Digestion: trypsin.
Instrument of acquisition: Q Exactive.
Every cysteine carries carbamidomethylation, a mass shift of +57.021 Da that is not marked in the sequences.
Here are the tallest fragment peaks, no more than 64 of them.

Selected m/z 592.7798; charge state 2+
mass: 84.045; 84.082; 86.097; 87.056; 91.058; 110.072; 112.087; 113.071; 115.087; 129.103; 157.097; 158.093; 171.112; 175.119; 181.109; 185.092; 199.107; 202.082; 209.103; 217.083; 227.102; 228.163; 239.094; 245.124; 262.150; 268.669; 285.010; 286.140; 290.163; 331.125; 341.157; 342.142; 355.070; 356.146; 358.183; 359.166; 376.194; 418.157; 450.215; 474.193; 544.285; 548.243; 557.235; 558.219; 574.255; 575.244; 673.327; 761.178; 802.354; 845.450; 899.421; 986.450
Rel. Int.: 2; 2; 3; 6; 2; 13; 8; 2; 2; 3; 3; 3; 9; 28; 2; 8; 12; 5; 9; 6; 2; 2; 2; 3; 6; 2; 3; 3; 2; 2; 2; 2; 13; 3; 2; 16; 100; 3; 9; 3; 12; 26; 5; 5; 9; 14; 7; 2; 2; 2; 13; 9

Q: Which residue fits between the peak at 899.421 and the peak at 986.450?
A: The interval measures 87.029 and matches serine (S), residue mass 87.032.

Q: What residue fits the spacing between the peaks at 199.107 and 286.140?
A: The match is serine (S): gap 87.033, residue mass 87.032.

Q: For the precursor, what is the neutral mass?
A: Neutral mass = 2 × (m/z − 1.00728) = 1183.545 Da.

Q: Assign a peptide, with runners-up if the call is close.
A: TPSPEEPSQGR (almost certain)

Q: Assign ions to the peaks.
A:
m/z 175.119: y1
m/z 544.285: y5
m/z 673.327: y6
m/z 899.421: y8
m/z 450.215: y8^2
m/z 986.450: y9
m/z 199.107: b2
m/z 286.140: b3
m/z 158.093: y1-NH3
m/z 171.112: a2
m/z 356.146: internal PEE
m/z 84.045: E-H2O immonium
m/z 112.087: R-NH3 immonium

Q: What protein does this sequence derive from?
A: Translocation and assembly module TamB C-terminal domain-containing protein (MXAN_6465, Q1CYD5), residues 126 to 136.

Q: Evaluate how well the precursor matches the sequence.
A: The theoretical value, m/z 592.7807, yields a relative error of -1.6 ppm.

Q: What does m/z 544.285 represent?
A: Peak m/z 544.285 -> y5: the last 5 residues (PSQGR), charge 1+.

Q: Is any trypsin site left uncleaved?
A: None were missed.